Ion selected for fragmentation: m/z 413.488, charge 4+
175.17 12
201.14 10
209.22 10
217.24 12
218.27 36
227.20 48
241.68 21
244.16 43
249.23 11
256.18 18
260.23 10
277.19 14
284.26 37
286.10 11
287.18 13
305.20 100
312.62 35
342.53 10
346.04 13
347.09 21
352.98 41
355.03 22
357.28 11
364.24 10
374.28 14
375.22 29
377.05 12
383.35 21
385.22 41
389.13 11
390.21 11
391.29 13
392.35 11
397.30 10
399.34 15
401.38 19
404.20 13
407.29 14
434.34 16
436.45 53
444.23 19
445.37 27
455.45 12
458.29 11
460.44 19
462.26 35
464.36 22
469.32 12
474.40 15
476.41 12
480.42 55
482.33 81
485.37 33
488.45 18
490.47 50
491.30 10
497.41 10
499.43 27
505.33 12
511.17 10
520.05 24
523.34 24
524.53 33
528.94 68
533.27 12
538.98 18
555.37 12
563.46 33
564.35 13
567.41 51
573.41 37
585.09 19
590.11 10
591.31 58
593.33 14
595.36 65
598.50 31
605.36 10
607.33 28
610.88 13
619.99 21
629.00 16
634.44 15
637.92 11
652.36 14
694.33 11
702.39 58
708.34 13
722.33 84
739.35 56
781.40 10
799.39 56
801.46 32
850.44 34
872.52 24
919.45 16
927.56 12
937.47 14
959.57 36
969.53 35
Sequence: VREPLPSAVEQAAKR (0.99)
Molecular formula: C71H123N23O22 | Bond coverage: 12 of 14 | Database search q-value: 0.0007 | Taxon: Pogona vitticeps | Order taken from the database: V1-R2, A13-K14
Assigned peaks: 175.17: y1, 374.28: y3, 445.37: y4, 573.41: y5, 702.39: y6, 801.46: y7, 401.38: y7^2, 872.52: y8, 959.57: y9, 480.42: y9^2, 528.94: y10^2, 352.98: y10^3, 256.18: b2, 385.22: b3, 482.33: b4, 241.68: b4^2, 595.36: b5, 390.21: b7^2, 850.44: b8, 739.35: b14^2, 555.37: y5-18

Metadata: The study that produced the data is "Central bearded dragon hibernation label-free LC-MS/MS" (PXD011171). Sample origin: Pogona vitticeps. Digestion: trypsin. Instrument for these spectra: Orbitrap Fusion Lumos. MS2 resolution: low (0.5 m/z tolerance).